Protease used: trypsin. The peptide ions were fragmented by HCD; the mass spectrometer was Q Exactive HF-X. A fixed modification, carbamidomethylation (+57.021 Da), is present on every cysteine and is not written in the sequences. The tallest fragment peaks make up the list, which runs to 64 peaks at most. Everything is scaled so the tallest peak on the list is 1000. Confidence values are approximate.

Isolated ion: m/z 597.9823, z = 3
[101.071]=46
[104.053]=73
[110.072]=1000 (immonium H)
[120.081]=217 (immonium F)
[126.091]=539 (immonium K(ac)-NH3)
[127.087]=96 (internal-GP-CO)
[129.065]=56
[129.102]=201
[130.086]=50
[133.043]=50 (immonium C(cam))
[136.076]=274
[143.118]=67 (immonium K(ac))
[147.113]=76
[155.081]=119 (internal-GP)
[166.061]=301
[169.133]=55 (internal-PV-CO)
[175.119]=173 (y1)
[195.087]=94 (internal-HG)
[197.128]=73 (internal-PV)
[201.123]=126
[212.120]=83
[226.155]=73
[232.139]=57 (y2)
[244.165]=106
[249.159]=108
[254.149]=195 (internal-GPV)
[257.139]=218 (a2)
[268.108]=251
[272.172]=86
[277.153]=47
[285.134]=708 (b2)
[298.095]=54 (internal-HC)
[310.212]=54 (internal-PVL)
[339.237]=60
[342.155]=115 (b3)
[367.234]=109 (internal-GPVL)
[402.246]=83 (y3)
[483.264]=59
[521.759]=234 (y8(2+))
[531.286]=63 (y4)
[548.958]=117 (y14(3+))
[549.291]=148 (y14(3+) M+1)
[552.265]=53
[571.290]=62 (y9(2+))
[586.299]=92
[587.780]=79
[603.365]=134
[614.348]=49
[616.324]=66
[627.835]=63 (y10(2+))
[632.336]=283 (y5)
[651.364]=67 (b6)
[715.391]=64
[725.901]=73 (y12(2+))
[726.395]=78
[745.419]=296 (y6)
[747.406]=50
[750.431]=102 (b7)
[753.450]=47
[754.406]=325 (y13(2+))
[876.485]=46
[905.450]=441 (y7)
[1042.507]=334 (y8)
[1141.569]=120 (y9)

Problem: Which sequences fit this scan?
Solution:
  FHGPVLVHCLTEK[+42.0106]GR, probability 99%